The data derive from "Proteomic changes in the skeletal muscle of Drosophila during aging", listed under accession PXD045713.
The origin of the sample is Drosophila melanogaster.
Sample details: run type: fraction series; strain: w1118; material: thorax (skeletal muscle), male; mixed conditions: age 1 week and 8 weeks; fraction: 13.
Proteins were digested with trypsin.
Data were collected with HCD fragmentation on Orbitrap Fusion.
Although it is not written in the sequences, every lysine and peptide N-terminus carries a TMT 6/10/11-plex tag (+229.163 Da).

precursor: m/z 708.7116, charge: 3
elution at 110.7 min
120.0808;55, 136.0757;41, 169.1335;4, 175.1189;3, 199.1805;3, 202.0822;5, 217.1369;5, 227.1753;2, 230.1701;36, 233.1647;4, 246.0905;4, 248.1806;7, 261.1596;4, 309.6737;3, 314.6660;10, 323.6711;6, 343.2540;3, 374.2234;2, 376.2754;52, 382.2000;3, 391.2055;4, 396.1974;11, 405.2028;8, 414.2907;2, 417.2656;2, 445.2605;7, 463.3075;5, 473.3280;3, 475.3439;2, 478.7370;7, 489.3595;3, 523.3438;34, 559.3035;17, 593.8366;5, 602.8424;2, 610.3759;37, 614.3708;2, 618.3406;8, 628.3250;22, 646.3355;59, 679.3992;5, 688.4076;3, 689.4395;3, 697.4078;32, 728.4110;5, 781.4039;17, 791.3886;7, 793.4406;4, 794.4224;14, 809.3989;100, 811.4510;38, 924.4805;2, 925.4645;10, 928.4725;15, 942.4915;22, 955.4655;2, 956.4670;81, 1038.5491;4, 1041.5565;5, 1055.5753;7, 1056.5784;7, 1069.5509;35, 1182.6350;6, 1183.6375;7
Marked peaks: immonium F (120.0808), immonium Y (136.0757), int. LL-CO (199.1805), int. NS (202.0822), int. LL (227.1753), intact tag (230.1701), int. FL-CO (233.1647), int. MN (246.0905), int. FL (261.1596), b2 (374.2234), y1 (376.2754), a3 (417.2656), b3 (445.2605), y2 (523.3438), b4 (559.3035), y3 (610.3759), a5 (618.3406), b5-H2O (628.3250), b5 (646.3355), y4-H2O (679.3992), y4 (697.4078), a6 (781.4039), b6-H2O (791.3886), y5-H2O (793.4406), y5-NH3 (794.4224), b6 (809.3989), y5 (811.4510), y6-H2O (924.4805), y6-NH3 (925.4645), a7 (928.4725), y6 (942.4915), b7 (956.4670), y7-NH3 (1038.5491), a8 (1041.5565), y7 (1055.5753), y7 isotope (1056.5784), b8 (1069.5509), b9 (1182.6350), b9 isotope (1183.6375)
Interpretation: SGANSYFLLMNSSFK
How sure: firm, 99%
PTMs: only the fixed ones | Chemical formula: C91[13C]8H152N20[15N]2O27S | Protein match: Acetyl-CoA carboxylase, isoform A (Acc, A1Z784) | Position in protein: 825-839 | Neutral mass: 2123.113 Da | Residues whose order the peaks leave open: S1-G2